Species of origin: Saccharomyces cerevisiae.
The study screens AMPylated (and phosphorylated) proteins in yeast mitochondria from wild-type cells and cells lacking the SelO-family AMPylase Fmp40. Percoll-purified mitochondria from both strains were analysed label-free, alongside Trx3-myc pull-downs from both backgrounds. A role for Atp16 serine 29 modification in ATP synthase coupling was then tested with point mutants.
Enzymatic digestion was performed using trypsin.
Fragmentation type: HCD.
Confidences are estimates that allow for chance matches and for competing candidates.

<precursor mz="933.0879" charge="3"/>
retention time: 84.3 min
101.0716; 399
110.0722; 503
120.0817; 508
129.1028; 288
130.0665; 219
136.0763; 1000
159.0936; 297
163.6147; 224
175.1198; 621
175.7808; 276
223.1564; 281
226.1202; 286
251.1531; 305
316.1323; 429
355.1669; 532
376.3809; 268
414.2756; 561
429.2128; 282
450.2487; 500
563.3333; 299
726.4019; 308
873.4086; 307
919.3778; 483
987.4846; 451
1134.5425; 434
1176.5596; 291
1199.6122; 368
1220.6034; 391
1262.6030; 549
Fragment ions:
y1 +R	175.1198
y4 +AGF	450.2487
y5 +I	563.3333
y6 +Y	726.4019
y8 +NM[Oxidation]	987.4846
y9 +F	1134.5425
y10 +Q	1262.6030
b2 +WE	316.1323
b3 +L	429.2128
b7	919.3778
int PQ	226.1202
Q immonium	101.0716
F immonium	120.0817
Y immonium	136.0763
W immonium	159.0936
Peptide candidates:
#1 WELNDM[Oxidation]NPQEVYQFNM[Oxidation]YIAGFR (confidence 90%)
Formula: C126H177N31O38S2
Calculated mass: 2796.2312 Da
Cleavages seen: 10 of 21
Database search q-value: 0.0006
Source protein: Protein MSS51, mitochondrial (MSS51, P32335)
Position in protein: 405-426
Species: Saccharomyces cerevisiae
Observed mass: 2796.242 Da
Stretches of unproven order: W1-E2, N4-N7, P8-Y12, N15-M16, A19-F21